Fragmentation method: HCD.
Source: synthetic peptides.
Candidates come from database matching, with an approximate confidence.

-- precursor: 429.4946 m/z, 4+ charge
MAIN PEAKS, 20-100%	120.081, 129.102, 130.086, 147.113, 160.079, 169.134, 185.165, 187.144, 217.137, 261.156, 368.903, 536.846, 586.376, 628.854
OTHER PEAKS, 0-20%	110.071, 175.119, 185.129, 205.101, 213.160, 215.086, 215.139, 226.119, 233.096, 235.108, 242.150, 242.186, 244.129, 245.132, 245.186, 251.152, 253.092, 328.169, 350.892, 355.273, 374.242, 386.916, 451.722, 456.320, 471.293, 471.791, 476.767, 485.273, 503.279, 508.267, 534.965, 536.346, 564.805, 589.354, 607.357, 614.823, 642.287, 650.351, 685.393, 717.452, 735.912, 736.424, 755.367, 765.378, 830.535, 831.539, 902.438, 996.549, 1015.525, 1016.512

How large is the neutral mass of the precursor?
Result 1713.949 Da; calc: (m/z − 1.00728) × 4.

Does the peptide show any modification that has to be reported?
None.

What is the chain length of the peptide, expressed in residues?
14 residues in total.

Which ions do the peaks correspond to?
129.102  y1-H2O
120.081  immonium F
147.113  y1
628.854  y10 2+
217.137  a2
261.156  y2
130.086  y1-NH3
765.378  y6
110.071  immonium H
451.722  y7 2+
650.351  y5
902.438  y7
374.242  y3
1015.525  y8
328.169  b3-H2O
564.805  y9 2+
685.393  y11 2+
508.267  y8 2+
503.279  y4
245.132  b2
735.912  y12 2+
485.273  y4-H2O
244.129  y2-NH3
355.273  int. IKI
456.320  int. TIKI

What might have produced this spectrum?
LMTIKILHDFELNK
Est. probability: 99%

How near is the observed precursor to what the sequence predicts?
m/z calculated: 429.4945. Resulting error: +0.3 ppm.

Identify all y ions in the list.
y1, y2, y3, y4, y5, y6, y7, y8, y9, y10, y11 and y12.

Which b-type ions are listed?
b2.

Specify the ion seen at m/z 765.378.
Peak at m/z 765.378, assigned y6: the last 6 residues (DFELNK), charge 1+.